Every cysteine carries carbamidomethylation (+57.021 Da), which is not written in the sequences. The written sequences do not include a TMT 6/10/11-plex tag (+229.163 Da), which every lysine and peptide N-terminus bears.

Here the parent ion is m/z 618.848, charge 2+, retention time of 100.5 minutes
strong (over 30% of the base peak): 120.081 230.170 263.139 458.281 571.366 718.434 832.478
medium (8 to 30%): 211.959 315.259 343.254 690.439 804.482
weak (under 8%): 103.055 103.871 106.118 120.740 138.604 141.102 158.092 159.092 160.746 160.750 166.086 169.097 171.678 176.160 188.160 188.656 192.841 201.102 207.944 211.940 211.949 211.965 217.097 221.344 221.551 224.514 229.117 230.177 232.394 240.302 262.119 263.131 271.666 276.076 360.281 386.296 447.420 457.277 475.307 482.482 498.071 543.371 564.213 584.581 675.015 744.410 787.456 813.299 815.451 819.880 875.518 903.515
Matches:
  LDLFNAAPF (firm, 99%)
Elemental formula: C57[13C]4H90N11[15N]O15 | Calculated monoisotopic mass: 1235.6753 Da | Intensity explained: 81% | Bond coverage: 8 of 8 | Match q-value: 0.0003 | Order not fixed by the main ion series: none
Fragment annotation:
120.081	Imm-F
141.102	int. AP-CO
166.086	y1
169.097	int. AP
229.117	int. DL
230.170	whole tag
262.119	int. FN
263.139	y2
315.259	a1
343.254	b1
458.281	b2
543.371	a3
571.366	b3
690.439	a4
718.434	b4
804.482	a5
815.451	b5-NH3
832.478	b5
875.518	a6
903.515	b6

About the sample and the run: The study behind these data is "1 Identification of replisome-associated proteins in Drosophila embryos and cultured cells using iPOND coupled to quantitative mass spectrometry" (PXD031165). The sample comes from Drosophila melanogaster. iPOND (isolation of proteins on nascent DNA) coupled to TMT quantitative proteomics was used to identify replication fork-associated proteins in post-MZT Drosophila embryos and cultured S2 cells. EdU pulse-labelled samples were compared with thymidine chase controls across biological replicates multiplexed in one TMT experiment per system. The sample: material: whole embryos; time: 3-5 h after egg laying (post-MZT); extract: iPOND streptavidin pull-down of EdU-labelled nascent chromatin; multiplexed conditions: EdU pulse and thymidine chase replicates. The sample was digested using trypsin. Fragmentation was carried out by HCD.